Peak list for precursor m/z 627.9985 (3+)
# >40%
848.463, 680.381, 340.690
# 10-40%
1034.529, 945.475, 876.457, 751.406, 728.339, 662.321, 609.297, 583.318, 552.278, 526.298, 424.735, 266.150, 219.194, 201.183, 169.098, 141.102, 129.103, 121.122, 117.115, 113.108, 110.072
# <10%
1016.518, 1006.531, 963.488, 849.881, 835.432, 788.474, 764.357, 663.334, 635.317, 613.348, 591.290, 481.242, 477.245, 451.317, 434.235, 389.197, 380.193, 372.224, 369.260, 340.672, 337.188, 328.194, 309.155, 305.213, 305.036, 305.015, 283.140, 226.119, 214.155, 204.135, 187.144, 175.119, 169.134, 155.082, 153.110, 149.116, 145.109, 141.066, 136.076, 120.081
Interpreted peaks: 204.14 = y2 +GK | 372.22 = y4 +PA | 526.30 = y6 +PG | 583.32 = y7 +G | 340.69 = y8^2+ +P | 751.41 = y9 +A | 848.46 = y10 +P | 424.74 = y10^2+ | 1006.53 = y12 +SA | 226.12 = b3 +AGP | 283.14 = b4 +G | 380.19 = b5 +P | 481.24 = b6 +T | 609.30 = b8 +GA | 876.46 = b11 +APV | 963.49 = b12 +S | 1034.53 = b13 +A | 129.10 = y1-18 | 591.29 = b8-18 | 662.32 = b9-18 | 945.48 = b12-18 | 1016.52 = b13-18 | 141.10 = int AP-28 | 155.08 = int GP | 169.10 = int AP | 266.15 = int PAP | 309.16 = int GPGP | 337.19 = int APAP | 477.25 = int PAPGPG
Candidate: AGPGPTGAAPVSAPAPGPGPAGK (confidence 99%)
Elemental formula: C83H132N24O26
Cleavages seen: 14 of 22
Order not fixed by the main ion series: A1-P3, G7-A8, A9-V11, P18-G19, P20-A21, G22-K23

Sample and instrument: Material from Homo sapiens was analysed. Conditions of this sample: material: kidney tissue; method: LC-MS/MS, Q Exactive HF. Frag. method: HCD.